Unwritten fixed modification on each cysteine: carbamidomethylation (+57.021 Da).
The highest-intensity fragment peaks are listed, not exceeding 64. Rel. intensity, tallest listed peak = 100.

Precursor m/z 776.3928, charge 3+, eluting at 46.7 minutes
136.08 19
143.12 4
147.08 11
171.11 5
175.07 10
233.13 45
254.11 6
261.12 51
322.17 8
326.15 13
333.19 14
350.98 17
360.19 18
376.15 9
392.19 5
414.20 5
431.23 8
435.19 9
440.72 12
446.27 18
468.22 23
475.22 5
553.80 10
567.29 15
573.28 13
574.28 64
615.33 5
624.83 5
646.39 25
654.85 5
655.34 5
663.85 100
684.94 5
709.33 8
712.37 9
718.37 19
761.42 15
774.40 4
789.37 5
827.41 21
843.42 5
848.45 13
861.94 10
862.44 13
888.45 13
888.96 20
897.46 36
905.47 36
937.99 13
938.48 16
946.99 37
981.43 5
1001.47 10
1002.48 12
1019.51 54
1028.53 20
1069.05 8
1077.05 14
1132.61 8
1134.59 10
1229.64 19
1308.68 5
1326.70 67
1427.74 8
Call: SSPYVAASHTPPINGSDSILGTR
Certainty: near certain, 99%
Competing matches: -
Calculated mass: 2326.1553 Da
Share of listed intensity explained: 75%
Protein: Transcription factor 12 (TCF12, Q99081)
Protein positions: 304-326
Organism: Homo sapiens
Measured neutral mass: 2326.157 Da
Order taken from the database: A7-H9, S18-I19, G21-R23
What each peak is: 663.85: y13 2+; 1326.70: y13; 1019.51: y10; 261.12: internal PY; 233.13: internal PY-CO; 946.99: y19 2+; 905.47: y9; 897.46: y18 2+; 646.39: y6; 1028.53: y20 2+; 888.96: y18-NH3 2+; 136.08: immonium Y; 718.37: y21 3+; 1229.64: y12; 360.19: internal PYV; 446.27: y4; 938.48: y19-NH3 2+; 761.42: y7; 1077.05: y21 2+; 333.19: y3; 848.45: y8; 888.45: y9-NH3; 937.99: y19-H2O 2+; 326.15: internal SHT; 862.44: y17 2+ M+1; 1002.48: y10-NH3; 147.08: a2; 1001.47: b10; 175.07: b2; 861.94: y17 2+; 435.19: b4; 1427.74: y14; 431.23: internal PYVA; 1132.61: y11; 254.11: b3-H2O; 615.33: y12 2+; 171.11: internal VA; 655.34: y13-NH3 2+; 654.85: y13-H2O 2+; 774.40: y15-NH3 2+; 143.12: internal VA-CO

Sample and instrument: Species: Homo sapiens. For these spectra the fragmentation method was HCD.